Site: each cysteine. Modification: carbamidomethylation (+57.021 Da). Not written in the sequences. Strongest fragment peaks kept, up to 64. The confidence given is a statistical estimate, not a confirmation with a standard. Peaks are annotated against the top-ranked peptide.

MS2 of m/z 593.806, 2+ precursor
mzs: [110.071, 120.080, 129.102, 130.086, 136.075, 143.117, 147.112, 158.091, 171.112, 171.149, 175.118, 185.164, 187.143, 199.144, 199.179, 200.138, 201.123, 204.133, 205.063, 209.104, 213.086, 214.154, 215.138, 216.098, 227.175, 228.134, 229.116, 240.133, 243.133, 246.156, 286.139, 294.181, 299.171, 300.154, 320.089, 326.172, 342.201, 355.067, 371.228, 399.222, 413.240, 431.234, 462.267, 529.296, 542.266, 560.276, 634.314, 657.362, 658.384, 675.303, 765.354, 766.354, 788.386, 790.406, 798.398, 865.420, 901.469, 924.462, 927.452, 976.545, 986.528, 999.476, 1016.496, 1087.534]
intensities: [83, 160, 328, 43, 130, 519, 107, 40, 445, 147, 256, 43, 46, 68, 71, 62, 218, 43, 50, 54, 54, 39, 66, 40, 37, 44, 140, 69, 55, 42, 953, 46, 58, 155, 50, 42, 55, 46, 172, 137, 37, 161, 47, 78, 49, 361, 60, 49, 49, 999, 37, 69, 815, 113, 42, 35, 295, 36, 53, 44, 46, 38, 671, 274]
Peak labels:
143.117: a2
158.091: y1-NH3
171.112: b2
175.118: y1
199.179: internal LI-CO
201.123: internal DL-CO
227.175: internal LI
229.116: internal DL
246.156: y2
286.139: b3
300.154: internal ADL
342.201: internal DLI
371.228: a4
399.222: b4
413.240: internal ADLI
431.234: y4
542.266: y5-H2O
560.276: y5
675.303: y6
788.386: y7
901.469: y8
999.476: y9-NH3
1016.496: y9
1087.534: y10
Shortlist:
  VADLIDENAAR (secure)
Modifications: none | Theoretical neutral mass: 1185.5990 Da | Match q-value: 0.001 | Neutral mass: 1185.597 Da
Likely co-fragmented peptide: M[+15.9949]GDVMGDLSSR (2+), giving b2 205.063, b3 320.089, y4 462.267, y6 634.314, y7 765.354

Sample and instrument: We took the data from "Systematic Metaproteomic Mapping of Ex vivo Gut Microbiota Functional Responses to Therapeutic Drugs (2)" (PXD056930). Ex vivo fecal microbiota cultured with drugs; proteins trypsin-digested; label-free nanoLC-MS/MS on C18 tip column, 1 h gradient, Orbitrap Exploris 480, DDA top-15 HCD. Conditions of this sample: organism: human gut metagenome; material: feces (ex vivo cultured gut microbiota). The peptides result from digestion with trypsin. Setup: Orbitrap Exploris 480, HCD.